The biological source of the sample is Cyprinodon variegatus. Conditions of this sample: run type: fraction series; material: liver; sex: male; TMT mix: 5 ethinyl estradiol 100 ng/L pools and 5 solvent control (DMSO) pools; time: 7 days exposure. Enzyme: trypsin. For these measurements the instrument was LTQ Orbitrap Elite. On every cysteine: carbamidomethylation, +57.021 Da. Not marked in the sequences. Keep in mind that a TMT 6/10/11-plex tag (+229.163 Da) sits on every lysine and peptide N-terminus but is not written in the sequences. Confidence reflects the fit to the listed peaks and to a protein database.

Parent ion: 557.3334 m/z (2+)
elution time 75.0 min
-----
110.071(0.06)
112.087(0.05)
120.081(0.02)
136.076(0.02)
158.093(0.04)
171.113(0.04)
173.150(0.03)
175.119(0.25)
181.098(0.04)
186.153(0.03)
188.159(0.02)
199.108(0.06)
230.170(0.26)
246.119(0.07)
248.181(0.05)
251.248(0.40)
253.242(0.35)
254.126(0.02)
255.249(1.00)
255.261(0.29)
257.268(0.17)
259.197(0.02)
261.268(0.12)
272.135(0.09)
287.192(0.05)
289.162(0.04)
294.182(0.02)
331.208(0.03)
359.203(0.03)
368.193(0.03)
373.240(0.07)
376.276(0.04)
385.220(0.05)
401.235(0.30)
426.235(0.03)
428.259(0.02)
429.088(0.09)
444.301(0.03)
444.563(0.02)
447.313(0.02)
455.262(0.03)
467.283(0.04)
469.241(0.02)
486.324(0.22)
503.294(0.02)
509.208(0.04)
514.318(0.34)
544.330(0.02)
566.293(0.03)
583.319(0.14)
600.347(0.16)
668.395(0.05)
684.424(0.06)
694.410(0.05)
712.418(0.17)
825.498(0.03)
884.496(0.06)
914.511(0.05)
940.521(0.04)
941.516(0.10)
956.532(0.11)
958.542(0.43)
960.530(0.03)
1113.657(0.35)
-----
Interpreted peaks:
175.119 → y1
289.162 → y2
503.294 → y4
600.347 → y5
287.192 → b1
401.235 → b2
514.318 → b3
712.418 → b5
825.498 → b6
158.093 → y1-NH3
272.135 → y2-NH3
385.220 → y3-NH3
583.319 → y5-NH3
694.410 → b5-H2O
259.197 → a1
373.240 → a2
486.324 → a3
684.424 → a5
1113.657 → precursor
426.235 → int(NIPT)
112.087 → imm. R-NH3
230.170 → tag ion
Possible identities:
#1 GNIPTLNR: 99%
Elemental formula: C45[13C]4H85N14[15N]O14 | Mass error: +1.6 ppm | Cleavages seen: 7 of 7 | Protein match: acetyl-CoA carboxylase (A0A3Q2C9J6) | Location: 1193-1200 | Taxon: Cyprinodon variegatus | Precursor neutral mass: 1112.652 Da | Order not fixed by the main ion series: none